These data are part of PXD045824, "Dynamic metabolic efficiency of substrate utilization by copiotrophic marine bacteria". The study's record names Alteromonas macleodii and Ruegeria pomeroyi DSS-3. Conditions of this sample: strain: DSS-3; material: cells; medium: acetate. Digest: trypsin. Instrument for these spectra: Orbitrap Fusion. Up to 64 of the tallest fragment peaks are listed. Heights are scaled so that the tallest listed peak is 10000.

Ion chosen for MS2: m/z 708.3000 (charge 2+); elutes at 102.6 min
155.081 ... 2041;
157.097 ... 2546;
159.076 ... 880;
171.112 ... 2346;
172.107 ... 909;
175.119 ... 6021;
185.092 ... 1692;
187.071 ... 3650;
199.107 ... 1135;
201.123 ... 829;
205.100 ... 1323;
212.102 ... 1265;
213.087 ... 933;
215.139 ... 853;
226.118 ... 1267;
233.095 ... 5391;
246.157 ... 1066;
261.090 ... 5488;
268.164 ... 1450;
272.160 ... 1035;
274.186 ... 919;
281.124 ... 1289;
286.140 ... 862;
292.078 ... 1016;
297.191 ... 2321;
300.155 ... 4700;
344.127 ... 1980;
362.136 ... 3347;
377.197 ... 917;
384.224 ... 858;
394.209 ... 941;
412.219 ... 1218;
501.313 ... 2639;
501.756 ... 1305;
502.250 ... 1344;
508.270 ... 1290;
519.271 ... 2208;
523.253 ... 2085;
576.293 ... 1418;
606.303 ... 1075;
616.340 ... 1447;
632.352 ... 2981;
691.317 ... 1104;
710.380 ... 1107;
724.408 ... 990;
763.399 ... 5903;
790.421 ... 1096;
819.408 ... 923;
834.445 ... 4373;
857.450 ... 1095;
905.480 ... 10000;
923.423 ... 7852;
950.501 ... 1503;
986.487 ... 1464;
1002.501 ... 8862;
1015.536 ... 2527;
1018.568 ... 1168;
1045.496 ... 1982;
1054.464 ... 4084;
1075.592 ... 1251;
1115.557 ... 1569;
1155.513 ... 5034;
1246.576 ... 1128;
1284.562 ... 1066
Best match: METMC[+57.0215]MLNMVR
Probability: 0.99
Calculated monoisotopic mass: 1414.5899 Da
Bonds covered: 9 of 10
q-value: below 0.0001
From protein: Uncharacterized protein (SPO2769, Q5LPT0)
Protein positions: 32-42
Protein's organism: Ruegeria pomeroyi
Neutral mass: 1414.585 Da
Residues the ladder does not order: N8-M9
Peak labels: 175.12 y1; 233.10 a2; 261.09 b2; 274.19 y2; 344.13 b3-18; 362.14 b3; 519.27 y4; 632.35 y5; 763.40 y6; 923.42 y7; 1054.46 y8; 1155.51 y9; 1284.56 y10
Looks chimeric with: VSGPGIAAFDAAIAR [z=2] - 246.16 y2; 501.31 y5; 616.34 y6; 834.45 y8; 905.48 y9; 986.49 b11; 1018.57 y10; 1075.59 y11